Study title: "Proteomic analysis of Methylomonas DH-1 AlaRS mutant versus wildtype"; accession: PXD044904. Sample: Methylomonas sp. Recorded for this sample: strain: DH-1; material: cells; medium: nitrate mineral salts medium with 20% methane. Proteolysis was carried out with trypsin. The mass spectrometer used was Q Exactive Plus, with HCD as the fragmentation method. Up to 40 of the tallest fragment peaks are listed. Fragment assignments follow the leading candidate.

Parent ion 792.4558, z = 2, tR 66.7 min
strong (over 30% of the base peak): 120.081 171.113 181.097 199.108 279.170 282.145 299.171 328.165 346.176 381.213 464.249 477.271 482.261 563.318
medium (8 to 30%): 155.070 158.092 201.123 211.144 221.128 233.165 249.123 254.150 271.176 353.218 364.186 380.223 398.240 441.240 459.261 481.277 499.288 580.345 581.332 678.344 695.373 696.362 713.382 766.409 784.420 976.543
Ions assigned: {"y2": 279.170, "y4": 477.271, "b2": 299.171, "b3": 398.240, "b4": 499.288, "b6": 713.382, "b7": 784.420, "y4-H2O": 459.261, "b2-NH3": 282.145, "b3-NH3": 381.213, "b4-H2O": 481.277, "b4-NH3": 482.261, "b5-H2O": 580.345, "b5-NH3": 581.332, "b6-H2O": 695.373, "b6-NH3": 696.362, "b7-H2O": 766.409, "b9-H2O": 976.543, "a1": 158.092, "a2": 271.176, "internal-PT-CO": 171.113, "internal-PT-H2O": 181.097, "internal-PT": 199.108, "internal-VT": 201.123, "internal-PL": 211.144, "internal-TF-CO": 221.128, "internal-TF": 249.123, "internal-PTF-H2O": 328.165, "internal-PTF": 346.176, "Imm-F": 120.081}
Rank 1: (+57.02)-QLVTVDAPLIPTFI, probability 50% or another sequence or form, probability 50%
Measured neutral mass: 1582.897 Da